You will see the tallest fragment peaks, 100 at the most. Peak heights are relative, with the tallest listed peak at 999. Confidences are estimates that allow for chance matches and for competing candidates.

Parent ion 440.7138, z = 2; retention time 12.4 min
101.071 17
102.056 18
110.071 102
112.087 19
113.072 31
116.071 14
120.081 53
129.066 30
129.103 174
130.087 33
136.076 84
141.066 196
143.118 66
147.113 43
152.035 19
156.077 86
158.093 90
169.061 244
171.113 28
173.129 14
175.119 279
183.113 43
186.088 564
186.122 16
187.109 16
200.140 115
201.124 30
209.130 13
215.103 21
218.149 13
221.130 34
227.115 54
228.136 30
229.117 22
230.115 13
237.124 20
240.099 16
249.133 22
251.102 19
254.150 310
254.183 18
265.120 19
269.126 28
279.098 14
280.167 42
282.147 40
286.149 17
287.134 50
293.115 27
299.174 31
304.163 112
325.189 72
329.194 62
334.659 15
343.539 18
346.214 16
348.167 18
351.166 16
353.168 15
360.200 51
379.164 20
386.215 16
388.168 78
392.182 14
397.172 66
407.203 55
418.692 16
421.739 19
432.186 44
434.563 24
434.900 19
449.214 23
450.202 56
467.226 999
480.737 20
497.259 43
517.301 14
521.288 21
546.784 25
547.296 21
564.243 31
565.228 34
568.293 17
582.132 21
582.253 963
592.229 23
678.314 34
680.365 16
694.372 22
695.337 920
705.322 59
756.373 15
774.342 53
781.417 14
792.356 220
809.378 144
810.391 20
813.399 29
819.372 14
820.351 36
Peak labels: {"y1 +R": 175.119, "y2 +E": 304.163, "y3 +Y": 467.226, "y4 +D": 582.253, "y5 +L": 695.337, "y6 +N": 809.378, "b2 +AN": 186.088, "b3 +L": 299.174, "y2-H2O": 286.149, "y2-NH3": 287.134, "y3-H2O": 449.214, "y3-NH3": 450.202, "y4-H2O": 564.243, "y4-NH3": 565.228, "y5-NH3": 678.314, "y6-NH3": 792.356, "b2-NH3": 169.061, "b3-NH3": 282.147, "b4-NH3": 397.172, "a2": 158.093, "NL-CO internal": 200.140, "LD-CO internal": 201.124, "NL internal": 228.136, "LD internal": 229.117, "DY-CO internal": 251.102, "YE-CO internal": 265.120, "DY internal": 279.098, "YE internal": 293.115, "LDY internal": 392.182, "imm(E)": 102.056, "imm(R-NH3)": 112.087, "imm(Y)": 136.076}
Proposed peptide: ANLDYER [99%]
Mass error: +5.0 ppm
Bond coverage: 6 of 6
Source protein: Phosphoadenosine phosphosulfate reductase (MMP1681, Q6LWM8)
Position in protein: 301-307
Observed mass: 879.413 Da
Order not fixed by the main ion series: none

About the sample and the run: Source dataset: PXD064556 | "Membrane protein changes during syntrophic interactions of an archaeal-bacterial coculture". The study covers Nitratidesulfovibrio vulgaris str. Hildenborough and Methanococcus maripaludis S2. Sample details: treatment: monoculture; material: whole cells; medium: CCMA medium, anaerobic, 37 °C; time: stationary phase. The protease used was trypsin. Note that the data were acquired on Orbitrap Exploris 480 with HCD fragmentation.